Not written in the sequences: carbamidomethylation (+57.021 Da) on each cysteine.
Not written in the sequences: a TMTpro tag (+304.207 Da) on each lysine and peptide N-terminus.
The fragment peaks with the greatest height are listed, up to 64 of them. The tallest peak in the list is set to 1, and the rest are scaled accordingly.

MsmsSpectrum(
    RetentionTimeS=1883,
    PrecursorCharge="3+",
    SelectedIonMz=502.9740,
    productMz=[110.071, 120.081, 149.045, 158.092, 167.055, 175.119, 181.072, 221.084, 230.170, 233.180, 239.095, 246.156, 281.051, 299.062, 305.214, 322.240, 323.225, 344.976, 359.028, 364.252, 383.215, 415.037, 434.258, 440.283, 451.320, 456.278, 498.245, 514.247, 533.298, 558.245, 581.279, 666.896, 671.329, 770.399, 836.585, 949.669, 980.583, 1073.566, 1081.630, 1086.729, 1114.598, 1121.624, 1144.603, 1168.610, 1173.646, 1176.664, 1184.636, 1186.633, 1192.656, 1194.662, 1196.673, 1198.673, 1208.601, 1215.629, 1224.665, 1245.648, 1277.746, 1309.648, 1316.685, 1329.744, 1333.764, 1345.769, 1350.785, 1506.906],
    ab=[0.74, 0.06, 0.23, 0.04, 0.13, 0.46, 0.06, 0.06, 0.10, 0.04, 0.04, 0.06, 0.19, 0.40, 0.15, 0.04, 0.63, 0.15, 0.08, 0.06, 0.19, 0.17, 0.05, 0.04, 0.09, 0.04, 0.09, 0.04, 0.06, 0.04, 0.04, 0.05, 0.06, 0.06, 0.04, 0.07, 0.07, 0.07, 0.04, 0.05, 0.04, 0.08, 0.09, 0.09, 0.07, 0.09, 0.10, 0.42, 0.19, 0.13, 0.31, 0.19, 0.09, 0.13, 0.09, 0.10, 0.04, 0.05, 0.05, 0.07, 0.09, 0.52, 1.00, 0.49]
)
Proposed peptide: KVLHMDR - 99%
Precursor mass error: +0.3 ppm
Cleavages seen: 5 of 6
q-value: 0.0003
From protein: Rab GDP dissociation inhibitor alpha (Gdi1, P50398)
Position in protein: 29-35
Protein's organism: Rattus norvegicus
Stretches of unproven order: M5-D6
Peak labels: 175.12 is y1 | 558.25 is y4 | 671.33 is y5 | 770.40 is y6 | 836.59 is b2 | 949.67 is b3 | 1086.73 is b4 | 666.90 is b6++ | 158.09 is y1-NH3 | 1506.91 is precursor | 110.07 is imm. H | 305.21 is cleaved tag

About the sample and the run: The sample originates from Rattus norvegicus. Recorded for this sample: material: hippocampus; time: young adult (8 weeks old at start); tmt mix: ethanol gavage and water gavage rats; fraction: 15. The digesting enzyme was trypsin. MS instrument: Q Exactive HF.